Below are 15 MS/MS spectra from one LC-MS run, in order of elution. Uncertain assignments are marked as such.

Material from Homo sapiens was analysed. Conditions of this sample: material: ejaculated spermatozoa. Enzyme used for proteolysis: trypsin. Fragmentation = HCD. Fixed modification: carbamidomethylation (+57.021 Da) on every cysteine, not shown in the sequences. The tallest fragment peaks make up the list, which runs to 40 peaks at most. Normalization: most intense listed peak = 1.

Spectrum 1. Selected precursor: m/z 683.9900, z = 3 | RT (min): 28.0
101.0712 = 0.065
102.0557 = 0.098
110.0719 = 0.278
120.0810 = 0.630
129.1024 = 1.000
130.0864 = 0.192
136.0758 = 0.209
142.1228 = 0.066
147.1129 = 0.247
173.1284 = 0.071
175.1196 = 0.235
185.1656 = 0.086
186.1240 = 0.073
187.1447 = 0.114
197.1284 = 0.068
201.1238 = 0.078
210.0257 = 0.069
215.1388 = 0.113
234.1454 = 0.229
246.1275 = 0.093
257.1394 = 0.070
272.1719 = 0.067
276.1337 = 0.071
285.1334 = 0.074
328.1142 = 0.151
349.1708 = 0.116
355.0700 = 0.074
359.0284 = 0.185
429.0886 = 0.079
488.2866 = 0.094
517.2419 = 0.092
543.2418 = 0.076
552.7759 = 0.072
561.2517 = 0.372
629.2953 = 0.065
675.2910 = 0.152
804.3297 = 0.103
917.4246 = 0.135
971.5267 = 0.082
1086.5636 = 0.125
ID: FKESHFQEVLENPDDSK picked at isotope +1 - strong, 90%
Modified residues: none
Chemical formula: C90H133N23O32
Species: Homo sapiens
Interpreted peaks:
mz,ion
101.0712,imm(Q)
102.0557,imm(E)
110.0719,imm(H)
120.0810,imm(F)
129.1024,y1-H2O
130.0864,y1-NH3
147.1129,y1
234.1454,y2
257.1394,internal-HF-CO
276.1337,internal-FQ
285.1334,internal-HF
328.1142,internal-PDD
349.1708,y3
517.2419,b8++
543.2418,y5-H2O
561.2517,y5
629.2953,b5
675.2910,y6
804.3297,y7
917.4246,y8

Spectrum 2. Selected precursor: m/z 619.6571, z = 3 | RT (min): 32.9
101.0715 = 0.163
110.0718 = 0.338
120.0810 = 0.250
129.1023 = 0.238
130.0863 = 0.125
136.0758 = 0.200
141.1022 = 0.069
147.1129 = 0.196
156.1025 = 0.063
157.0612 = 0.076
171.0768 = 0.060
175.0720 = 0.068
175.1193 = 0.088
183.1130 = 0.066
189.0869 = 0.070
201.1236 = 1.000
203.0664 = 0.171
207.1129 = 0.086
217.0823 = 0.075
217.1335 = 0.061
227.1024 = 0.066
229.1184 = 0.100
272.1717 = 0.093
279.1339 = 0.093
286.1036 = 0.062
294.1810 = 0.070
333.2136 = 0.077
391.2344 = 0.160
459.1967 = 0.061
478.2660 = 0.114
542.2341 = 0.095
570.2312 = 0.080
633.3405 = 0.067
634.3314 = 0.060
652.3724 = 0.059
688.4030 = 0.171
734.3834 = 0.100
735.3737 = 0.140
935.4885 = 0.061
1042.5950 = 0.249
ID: DIQSSFHPEKPISPFK - strong, 90%
Modified residues: none
Chemical formula: C86H129N21O25
Species: Homo sapiens
Interpreted peaks:
mz,ion
101.0715,imm(Q)
110.0718,imm(H)
120.0810,imm(F)
129.1023,y1-H2O
130.0863,y1-NH3
147.1129,y1
157.0612,internal-SS-H2O
175.0720,internal-SS
201.1236,a2
227.1024,internal-PE
229.1184,b2
294.1810,y2
391.2344,y3
459.1967,internal-SSFH
478.2660,y4
688.4030,y6
1042.5950,y9

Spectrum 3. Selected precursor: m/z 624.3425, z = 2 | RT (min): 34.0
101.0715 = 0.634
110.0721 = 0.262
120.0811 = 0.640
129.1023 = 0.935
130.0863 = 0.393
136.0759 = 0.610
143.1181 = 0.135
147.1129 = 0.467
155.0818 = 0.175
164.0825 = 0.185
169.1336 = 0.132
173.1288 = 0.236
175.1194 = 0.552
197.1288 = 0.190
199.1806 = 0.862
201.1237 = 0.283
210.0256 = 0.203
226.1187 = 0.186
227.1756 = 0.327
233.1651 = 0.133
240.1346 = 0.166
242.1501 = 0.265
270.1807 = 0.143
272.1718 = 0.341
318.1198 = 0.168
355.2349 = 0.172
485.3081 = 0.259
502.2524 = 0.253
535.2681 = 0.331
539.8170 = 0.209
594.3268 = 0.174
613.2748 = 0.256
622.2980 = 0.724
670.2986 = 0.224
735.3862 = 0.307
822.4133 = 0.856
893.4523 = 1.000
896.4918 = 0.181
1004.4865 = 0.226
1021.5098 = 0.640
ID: ILQASLSSLCR - very strong, 99%
Modified residues: only the fixed ones
Chemical formula: C52H94N16O17S
Species: Homo sapiens
Interpreted peaks:
mz,ion
101.0715,imm(Q)
173.1288,internal-SL-CO
175.1194,y1
199.1806,a2
201.1237,internal-SL
227.1756,b2
242.1501,internal-LQ
318.1198,y2-NH3
355.2349,b3
502.2524,y9-H2O++
535.2681,y4
622.2980,y5
735.3862,y6
822.4133,y7
893.4523,y8
1004.4865,y9-NH3
1021.5098,y9

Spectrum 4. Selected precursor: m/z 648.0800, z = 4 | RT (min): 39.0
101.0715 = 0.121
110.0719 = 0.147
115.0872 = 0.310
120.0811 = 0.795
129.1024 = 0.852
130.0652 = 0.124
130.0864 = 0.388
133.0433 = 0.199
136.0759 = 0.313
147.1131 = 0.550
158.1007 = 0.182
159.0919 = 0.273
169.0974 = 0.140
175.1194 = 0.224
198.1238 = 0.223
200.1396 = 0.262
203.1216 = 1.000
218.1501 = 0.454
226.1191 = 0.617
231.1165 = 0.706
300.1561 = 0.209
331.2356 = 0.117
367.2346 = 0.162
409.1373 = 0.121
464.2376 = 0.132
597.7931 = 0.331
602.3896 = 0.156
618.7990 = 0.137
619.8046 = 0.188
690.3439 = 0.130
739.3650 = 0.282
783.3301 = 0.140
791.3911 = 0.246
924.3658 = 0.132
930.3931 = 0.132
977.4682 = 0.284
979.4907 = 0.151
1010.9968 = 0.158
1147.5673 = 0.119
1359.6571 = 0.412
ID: MVIPQPAFM(ox)AKPDAVWTEEERK - strong, 90%
Modified residues: oxidation on M9
Chemical formula: C116H181N29O34S2
Species: Homo sapiens
Interpreted peaks:
mz,ion
101.0715,imm(Q)
120.0811,imm(F)
129.1024,y1-H2O
130.0864,y1-NH3
147.1131,y1
159.0919,imm(W)
169.0974,internal-PA
198.1238,internal-PQ-CO
200.1396,internal-AK
203.1216,a2
226.1191,internal-PQ
231.1165,b2
690.3439,y5
791.3911,y6
977.4682,y7
1010.9968,y17++
1147.5673,y9
1359.6571,y11

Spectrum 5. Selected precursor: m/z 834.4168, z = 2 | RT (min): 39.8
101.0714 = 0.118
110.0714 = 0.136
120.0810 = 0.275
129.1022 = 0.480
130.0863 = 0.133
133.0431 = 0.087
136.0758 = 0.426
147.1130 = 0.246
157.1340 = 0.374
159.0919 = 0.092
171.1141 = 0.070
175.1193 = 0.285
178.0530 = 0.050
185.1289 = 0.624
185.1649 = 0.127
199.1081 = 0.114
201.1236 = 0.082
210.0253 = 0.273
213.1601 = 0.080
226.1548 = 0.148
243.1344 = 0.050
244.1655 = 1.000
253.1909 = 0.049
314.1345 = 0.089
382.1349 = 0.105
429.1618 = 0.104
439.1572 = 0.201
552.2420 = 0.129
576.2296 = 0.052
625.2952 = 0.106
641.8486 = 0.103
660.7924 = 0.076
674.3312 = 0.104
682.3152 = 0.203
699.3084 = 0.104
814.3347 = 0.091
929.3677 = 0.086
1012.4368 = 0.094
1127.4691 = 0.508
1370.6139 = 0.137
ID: ALLPTDDFLGHEDPK - strong, 90%
Modified residues: none
Chemical formula: C75H114N18O25
Species: Homo sapiens
Interpreted peaks:
mz,ion
110.0714,imm(H)
120.0810,imm(F)
129.1022,y1-H2O
130.0863,y1-NH3
147.1130,y1
157.1340,a2
171.1141,internal-LG
185.1289,b2
199.1081,internal-PT
226.1548,y2-H2O
244.1655,y2
314.1345,internal-PTD
382.1349,internal-HED
429.1618,internal-PTDD
439.1572,internal-GHED
576.2296,internal-PTDDF
625.2952,y5
682.3152,y6
1370.6139,y12

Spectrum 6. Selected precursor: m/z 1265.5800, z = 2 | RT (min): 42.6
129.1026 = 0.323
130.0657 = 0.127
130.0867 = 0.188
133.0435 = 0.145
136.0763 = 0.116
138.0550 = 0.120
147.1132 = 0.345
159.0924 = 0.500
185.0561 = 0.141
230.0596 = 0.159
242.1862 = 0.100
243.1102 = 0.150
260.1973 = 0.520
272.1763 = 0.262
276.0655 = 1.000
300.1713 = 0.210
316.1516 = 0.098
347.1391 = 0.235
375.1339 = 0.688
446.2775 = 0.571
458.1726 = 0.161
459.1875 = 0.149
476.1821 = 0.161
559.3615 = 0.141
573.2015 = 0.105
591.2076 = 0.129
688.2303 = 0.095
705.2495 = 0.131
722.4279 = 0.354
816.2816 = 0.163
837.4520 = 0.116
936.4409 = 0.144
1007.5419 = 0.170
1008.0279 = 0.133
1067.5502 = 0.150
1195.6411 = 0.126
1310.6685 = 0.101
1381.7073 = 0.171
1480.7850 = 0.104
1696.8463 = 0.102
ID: CDVTDNQSEVADKTEDYLWLK picked at isotope +1 - strong, 90%
Modified residues: only the fixed ones
Chemical formula: C108H165N27O41S
Species: Homo sapiens
Interpreted peaks:
mz,ion
129.1026,y1-H2O
130.0867,y1-NH3
133.0435,a1
136.0763,imm(Y)
147.1132,y1
159.0924,imm(W)
242.1862,y2-H2O
243.1102,internal-NQ
260.1973,y2
272.1763,internal-LW-CO
276.0655,b2
300.1713,internal-LW
316.1516,internal-DVT
347.1391,a3
375.1339,b3
446.2775,y3
458.1726,b4-H2O
459.1875,internal-TDNQ
476.1821,b4
559.3615,y4
573.2015,b5-H2O
591.2076,b5
688.2303,b6-NH3
705.2495,b6
722.4279,y5
816.2816,b7-NH3
837.4520,y6
1067.5502,y8
1195.6411,y9
1310.6685,y10
1381.7073,y11
1480.7850,y12
1696.8463,y14

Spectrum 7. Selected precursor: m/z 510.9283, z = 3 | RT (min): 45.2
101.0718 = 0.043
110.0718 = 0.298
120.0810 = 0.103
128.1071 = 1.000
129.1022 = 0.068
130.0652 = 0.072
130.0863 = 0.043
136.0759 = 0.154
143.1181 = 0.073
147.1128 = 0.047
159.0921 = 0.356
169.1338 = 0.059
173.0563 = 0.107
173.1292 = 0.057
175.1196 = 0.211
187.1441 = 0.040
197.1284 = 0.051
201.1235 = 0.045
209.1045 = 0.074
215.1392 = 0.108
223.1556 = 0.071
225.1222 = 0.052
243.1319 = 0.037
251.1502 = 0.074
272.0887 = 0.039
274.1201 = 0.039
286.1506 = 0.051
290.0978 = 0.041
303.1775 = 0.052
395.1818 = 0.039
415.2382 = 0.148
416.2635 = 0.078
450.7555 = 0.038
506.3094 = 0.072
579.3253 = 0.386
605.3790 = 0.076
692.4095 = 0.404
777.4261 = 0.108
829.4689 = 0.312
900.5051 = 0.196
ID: (ac)-LSSDWAHLYLQR - very strong, 99%
Modified residues: acetylation on the N-terminus
Chemical formula: C70H103N19O20
Species: Homo sapiens
Interpreted peaks:
mz,ion
101.0718,imm(Q)
110.0718,imm(H)
128.1071,a1
136.0759,imm(Y)
159.0921,imm(W)
175.1196,y1
209.1045,internal-AH
215.1392,a2
223.1556,internal-HL-CO
225.1222,b2-H2O
243.1319,b2
251.1502,internal-HL
272.0887,internal-SSD-H2O
286.1506,y2-NH3
290.0978,internal-SSD
303.1775,y2
395.1818,internal-WAH
415.2382,y6++
416.2635,y3
450.7555,y7++
579.3253,y4
692.4095,y5
829.4689,y6
900.5051,y7

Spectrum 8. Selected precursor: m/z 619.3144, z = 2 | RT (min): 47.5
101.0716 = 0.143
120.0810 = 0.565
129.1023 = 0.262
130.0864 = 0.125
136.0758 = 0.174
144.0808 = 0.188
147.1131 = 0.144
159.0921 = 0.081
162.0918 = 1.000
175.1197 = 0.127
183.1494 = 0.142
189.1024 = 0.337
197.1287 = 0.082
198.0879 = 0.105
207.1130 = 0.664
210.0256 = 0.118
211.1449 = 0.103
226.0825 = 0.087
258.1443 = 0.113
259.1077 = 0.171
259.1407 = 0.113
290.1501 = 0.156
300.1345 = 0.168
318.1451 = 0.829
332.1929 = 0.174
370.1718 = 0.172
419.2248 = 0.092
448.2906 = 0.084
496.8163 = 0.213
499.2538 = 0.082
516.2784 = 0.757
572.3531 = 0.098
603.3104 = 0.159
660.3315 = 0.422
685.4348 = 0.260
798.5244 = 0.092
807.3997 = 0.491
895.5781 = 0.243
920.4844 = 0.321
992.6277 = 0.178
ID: (ac)-FQLFGSPSGQK - very strong, 99%
Modified residues: acetylation on the N-terminus
Chemical formula: C57H84N14O17
Species: Homo sapiens
Interpreted peaks:
mz,ion
101.0716,imm(Q)
120.0810,imm(F)
129.1023,y1-H2O
130.0864,y1-NH3
147.1131,y1
162.0918,a1
258.1443,y2-NH3
290.1501,a2
300.1345,b2-H2O
318.1451,b2
332.1929,y3
370.1718,internal-PSGQ
419.2248,y4
499.2538,y5-NH3
516.2784,y5
603.3104,y6
660.3315,y7
807.3997,y8
920.4844,y9
Likely also present: QDPPILQVLGR (2+), giving y1 175.1197, y5 572.3531, y6 685.4348, y7 798.5244, y8 895.5781, y9 992.6277

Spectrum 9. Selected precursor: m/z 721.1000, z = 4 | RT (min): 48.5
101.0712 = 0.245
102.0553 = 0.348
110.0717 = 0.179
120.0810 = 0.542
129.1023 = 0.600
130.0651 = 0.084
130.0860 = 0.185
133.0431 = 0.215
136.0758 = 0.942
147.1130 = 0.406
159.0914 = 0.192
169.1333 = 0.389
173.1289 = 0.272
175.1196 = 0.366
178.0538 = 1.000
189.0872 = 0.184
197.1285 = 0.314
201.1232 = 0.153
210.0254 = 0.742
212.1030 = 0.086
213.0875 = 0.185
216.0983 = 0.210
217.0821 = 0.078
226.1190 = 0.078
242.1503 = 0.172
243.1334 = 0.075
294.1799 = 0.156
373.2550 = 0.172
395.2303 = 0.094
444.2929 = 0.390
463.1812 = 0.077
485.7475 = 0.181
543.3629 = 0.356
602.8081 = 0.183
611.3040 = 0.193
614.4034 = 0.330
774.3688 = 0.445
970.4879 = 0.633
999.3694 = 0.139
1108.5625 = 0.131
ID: WLHQIQ(deam)CAAETSGVSLEPVYSETFK - very weak, 30%; or WLHQ(deam)IQCAAETSGVSLEPVYSETFK - very weak, 30%; or WLHQIQCAAETSGVSLEPVYSETFK picked at isotope +1 - very weak, 30%
Species: Homo sapiens
Interpreted peaks (best match):
mz,ion
101.0712,imm(Q)
102.0553,imm(E)
110.0717,imm(H)
120.0810,imm(F)
129.1023,y1-H2O
130.0860,y1-NH3
133.0431,imm(C(cam))
136.0758,imm(Y)
147.1130,y1
159.0914,imm(W)
294.1799,y2
395.2303,y3
485.7475,y8++
611.3040,y5
774.3688,y6
970.4879,y8

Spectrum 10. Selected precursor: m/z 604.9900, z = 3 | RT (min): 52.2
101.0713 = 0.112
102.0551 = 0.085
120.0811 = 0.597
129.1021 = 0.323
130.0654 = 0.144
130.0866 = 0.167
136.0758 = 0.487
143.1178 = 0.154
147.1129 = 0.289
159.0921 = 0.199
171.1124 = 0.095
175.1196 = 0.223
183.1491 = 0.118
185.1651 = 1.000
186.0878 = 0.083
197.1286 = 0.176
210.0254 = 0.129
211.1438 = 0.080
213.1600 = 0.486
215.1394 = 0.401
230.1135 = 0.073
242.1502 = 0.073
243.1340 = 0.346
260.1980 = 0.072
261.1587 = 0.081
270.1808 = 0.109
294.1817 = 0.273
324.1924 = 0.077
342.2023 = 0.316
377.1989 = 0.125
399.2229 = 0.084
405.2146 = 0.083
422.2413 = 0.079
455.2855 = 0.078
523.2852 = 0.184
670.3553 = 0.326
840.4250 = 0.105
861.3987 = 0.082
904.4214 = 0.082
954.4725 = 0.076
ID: VIEIVGLANSM(ox)FTQFK - very strong, 99%
Modified residues: oxidation on M11
Chemical formula: C83H133N19O24S
Species: Homo sapiens
Interpreted peaks:
mz,ion
101.0713,imm(Q)
102.0551,imm(E)
120.0811,imm(F)
129.1021,y1-H2O
130.0866,y1-NH3
143.1178,internal-GL-CO
147.1129,y1
171.1124,internal-GL
185.1651,a2
186.0878,internal-AN
213.1600,b2
215.1394,internal-IE-CO
230.1135,internal-TQ
242.1502,internal-GLA
243.1340,internal-IE
270.1808,internal-IVG
294.1817,y2
324.1924,b3-H2O
342.2023,b3
399.2229,internal-EIVG
405.2146,y3-NH3
422.2413,y3
455.2855,b4
523.2852,y4
670.3553,y5
840.4250,y7-CH4SO
904.4214,y7
954.4725,y8-CH4SO

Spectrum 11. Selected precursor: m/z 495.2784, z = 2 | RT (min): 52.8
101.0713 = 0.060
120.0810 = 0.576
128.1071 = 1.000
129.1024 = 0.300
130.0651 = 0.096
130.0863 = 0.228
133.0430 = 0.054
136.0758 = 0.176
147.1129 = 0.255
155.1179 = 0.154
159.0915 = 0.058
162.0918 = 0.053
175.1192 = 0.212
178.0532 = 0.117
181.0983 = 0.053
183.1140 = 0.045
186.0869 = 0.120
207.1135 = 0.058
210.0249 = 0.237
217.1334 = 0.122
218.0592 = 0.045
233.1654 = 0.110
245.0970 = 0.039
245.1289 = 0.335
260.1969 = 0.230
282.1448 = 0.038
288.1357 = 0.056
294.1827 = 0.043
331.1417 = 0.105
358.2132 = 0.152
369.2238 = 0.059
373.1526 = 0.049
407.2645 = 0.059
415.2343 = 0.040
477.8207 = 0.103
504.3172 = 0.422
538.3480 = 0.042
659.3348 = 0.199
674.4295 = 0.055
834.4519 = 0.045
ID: (ac)-LCGLPFLK - very strong, 99%
Modified residues: acetylation on the N-terminus
Chemical formula: C47H76N10O11S
Species: Homo sapiens
Interpreted peaks:
mz,ion
120.0810,imm(F)
128.1071,a1
129.1024,y1-H2O
130.0863,y1-NH3
133.0430,imm(C(cam))
147.1129,y1
217.1334,internal-PF-CO
218.0592,internal-CG
245.1289,internal-PF
260.1969,y2
288.1357,a2
331.1417,internal-CGL
358.2132,internal-LPF
373.1526,b3
407.2645,y3
415.2343,internal-GLPF
504.3172,y4
674.4295,y6
834.4519,y7

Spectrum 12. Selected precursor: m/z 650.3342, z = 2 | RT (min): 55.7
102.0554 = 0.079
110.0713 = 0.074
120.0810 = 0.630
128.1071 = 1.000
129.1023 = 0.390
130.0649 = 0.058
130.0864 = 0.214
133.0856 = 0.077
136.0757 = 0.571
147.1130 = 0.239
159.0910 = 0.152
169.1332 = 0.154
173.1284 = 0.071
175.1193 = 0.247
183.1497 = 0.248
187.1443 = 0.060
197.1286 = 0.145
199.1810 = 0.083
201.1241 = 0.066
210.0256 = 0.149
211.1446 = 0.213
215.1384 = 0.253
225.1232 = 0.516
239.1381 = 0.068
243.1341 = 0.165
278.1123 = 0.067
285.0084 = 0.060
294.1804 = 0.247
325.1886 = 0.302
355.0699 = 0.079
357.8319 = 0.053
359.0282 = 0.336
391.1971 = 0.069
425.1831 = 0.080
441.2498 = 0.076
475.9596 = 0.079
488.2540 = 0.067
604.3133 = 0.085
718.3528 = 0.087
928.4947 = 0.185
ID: (ac)-ISEPINYFFK - very strong, 99%
Modified residues: acetylation on the N-terminus
Chemical formula: C64H90N12O17
Species: Homo sapiens
Interpreted peaks:
mz,ion
102.0554,imm(E)
120.0810,imm(F)
128.1071,a1
129.1023,y1-H2O
130.0864,y1-NH3
136.0757,imm(Y)
147.1130,y1
183.1497,internal-PI-CO
211.1446,internal-PI
215.1384,a2
225.1232,b2-H2O
243.1341,b2
278.1123,internal-NY
294.1804,y2
325.1886,internal-PIN
391.1971,internal-INY
425.1831,internal-NYF
441.2498,y3
488.2540,internal-PINY
604.3133,y4
718.3528,y5
928.4947,y7

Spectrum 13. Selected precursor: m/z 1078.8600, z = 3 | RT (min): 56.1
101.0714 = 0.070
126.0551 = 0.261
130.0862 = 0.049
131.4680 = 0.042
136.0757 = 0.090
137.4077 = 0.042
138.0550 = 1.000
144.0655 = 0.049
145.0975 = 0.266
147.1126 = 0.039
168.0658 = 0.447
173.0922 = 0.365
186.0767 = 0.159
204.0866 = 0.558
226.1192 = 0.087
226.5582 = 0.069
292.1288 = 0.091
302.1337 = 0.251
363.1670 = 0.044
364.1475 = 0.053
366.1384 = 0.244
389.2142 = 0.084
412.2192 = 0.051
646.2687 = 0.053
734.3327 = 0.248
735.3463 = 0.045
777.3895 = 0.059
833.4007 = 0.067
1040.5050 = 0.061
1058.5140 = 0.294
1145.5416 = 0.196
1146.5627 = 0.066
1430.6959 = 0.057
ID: TAEYQALVNFLSHETVGEVSPQVSEENQK picked at isotope +1 - strong, 90%
Modified residues: none
Chemical formula: C140H217N37O51
Species: Homo sapiens
Interpreted peaks:
mz,ion
101.0714,imm(Q)
130.0862,y1-NH3
136.0757,imm(Y)
145.0975,a2
147.1126,y1
173.0922,b2
302.1337,b3
363.1670,internal-YQA
364.1475,internal-AEY
389.2142,y3
412.2192,internal-VSPQ
734.3327,y6
833.4007,y7
1040.5050,y9-H2O
1058.5140,y9
1145.5416,y10

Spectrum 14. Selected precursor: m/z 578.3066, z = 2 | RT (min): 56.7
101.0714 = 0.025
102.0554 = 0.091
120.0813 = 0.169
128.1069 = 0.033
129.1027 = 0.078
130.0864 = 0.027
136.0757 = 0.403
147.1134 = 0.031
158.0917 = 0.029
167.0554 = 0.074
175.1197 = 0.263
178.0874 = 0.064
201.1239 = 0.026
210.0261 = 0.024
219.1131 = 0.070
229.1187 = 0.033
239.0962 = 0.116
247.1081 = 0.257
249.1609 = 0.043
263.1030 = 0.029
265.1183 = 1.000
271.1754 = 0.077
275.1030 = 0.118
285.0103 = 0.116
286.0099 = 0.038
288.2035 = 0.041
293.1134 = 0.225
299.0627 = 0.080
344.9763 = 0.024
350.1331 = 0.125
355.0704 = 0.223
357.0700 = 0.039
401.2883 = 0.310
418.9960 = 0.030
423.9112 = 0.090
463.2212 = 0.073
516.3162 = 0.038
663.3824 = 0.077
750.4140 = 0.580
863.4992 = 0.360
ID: (ac)-SYISFDILR - very strong, 99%
Modified residues: acetylation on the N-terminus
Chemical formula: C54H82N12O16
Species: Homo sapiens
Interpreted peaks:
mz,ion
102.0554,a1
120.0813,imm(F)
136.0757,imm(Y)
158.0917,y1-NH3
175.1197,y1
201.1239,internal-IS
229.1187,internal-DI
263.1030,internal-FD
265.1183,a2
271.1754,y2-NH3
275.1030,b2-H2O
288.2035,y2
293.1134,b2
350.1331,internal-SFD
401.2883,y3
463.2212,internal-ISFD
516.3162,y4
663.3824,y5
750.4140,y6
863.4992,y7

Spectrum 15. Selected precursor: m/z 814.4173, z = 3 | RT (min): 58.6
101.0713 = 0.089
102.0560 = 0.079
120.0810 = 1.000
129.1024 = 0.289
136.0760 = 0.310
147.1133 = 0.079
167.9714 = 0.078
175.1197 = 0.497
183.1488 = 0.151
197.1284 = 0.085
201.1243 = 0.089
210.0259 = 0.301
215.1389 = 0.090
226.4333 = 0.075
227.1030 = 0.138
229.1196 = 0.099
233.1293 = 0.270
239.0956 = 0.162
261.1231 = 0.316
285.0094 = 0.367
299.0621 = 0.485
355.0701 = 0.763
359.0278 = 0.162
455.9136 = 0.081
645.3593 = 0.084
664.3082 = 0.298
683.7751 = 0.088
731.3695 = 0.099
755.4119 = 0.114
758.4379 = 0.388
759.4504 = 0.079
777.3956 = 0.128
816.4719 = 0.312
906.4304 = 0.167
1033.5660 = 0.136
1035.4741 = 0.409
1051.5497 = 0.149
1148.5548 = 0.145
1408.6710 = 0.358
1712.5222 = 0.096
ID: KQVTSTLFQPYIEEICESLR - strong, 90%
Modified residues: only the fixed ones
Chemical formula: C108H173N27O35S
Species: Homo sapiens
Interpreted peaks:
mz,ion
101.0713,imm(Q)
102.0560,imm(E)
120.0810,b2-H2O++
136.0760,imm(Y)
175.1197,y1
197.1284,internal-TL-H2O
201.1243,internal-VT
215.1389,internal-TL
233.1293,internal-PY-CO
261.1231,internal-PY
645.3593,b6
664.3082,y5
758.4379,b7
777.3956,y6
906.4304,y7
1033.5660,b9
1035.4741,y8
1148.5548,y9
1408.6710,y11